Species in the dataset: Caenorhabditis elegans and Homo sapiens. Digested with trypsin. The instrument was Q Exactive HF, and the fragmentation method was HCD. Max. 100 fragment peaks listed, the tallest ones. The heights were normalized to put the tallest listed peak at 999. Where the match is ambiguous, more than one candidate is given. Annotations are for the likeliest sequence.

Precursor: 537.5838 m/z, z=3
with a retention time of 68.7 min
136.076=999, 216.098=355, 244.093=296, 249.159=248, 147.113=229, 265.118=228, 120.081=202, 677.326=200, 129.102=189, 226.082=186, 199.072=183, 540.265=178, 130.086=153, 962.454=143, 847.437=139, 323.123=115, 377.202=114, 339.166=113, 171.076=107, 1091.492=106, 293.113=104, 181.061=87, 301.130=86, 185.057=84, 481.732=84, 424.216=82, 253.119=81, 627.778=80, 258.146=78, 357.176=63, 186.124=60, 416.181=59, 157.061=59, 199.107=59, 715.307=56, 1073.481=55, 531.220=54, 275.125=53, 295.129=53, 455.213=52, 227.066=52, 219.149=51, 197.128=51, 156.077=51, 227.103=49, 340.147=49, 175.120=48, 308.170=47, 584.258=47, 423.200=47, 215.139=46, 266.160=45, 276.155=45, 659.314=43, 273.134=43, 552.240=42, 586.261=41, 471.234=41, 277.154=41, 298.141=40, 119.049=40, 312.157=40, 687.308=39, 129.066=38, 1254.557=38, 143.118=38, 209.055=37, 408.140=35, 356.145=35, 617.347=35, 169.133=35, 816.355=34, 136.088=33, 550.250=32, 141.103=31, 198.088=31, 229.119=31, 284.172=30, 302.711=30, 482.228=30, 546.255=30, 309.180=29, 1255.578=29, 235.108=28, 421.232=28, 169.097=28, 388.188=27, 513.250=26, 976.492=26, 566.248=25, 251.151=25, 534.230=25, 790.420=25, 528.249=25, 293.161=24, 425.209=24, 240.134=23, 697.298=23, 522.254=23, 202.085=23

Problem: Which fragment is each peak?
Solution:
147.113 → y1 +K
276.155 → y2 +E
377.202 → y3 +T
540.265 → y4 +Y
677.326 → y5 +H
339.166 → y5^2
790.420 → y6 +I
847.437 → y7 +G
424.216 → y7^2
962.454 → y8 +D
481.732 → y8^2
1091.492 → y9 +E
546.255 → y9^2
1254.557 → y10 +Y
627.778 → y10^2
244.093 → b2 +NE
357.176 → b3 +L
129.102 → y1-H2O
130.086 → y1-NH3
258.146 → y2-H2O
522.254 → y4-H2O
659.314 → y5-H2O
1073.481 → y9-H2O
226.082 → b2-H2O
227.066 → b2-NH3
340.147 → b3-NH3
216.098 → a2
249.159 → internal LY-CO
251.151 → internal IH
265.118 → internal YT
273.134 → internal HY-CO
277.154 → internal LY
293.113 → internal YE
301.130 → internal HY
308.170 → internal GIH
408.140 → internal YED
423.200 → internal DGIH
471.234 → internal GIHY
531.220 → internal HYTE
136.076 → Imm-Y

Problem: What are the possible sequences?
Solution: NELYEDGIHYTEK 99%

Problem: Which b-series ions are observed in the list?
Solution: b2 and b3.

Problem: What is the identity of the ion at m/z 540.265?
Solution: At m/z 540.265 the ion is y4, which denotes the last 4 residues (YTEK), charge 1+.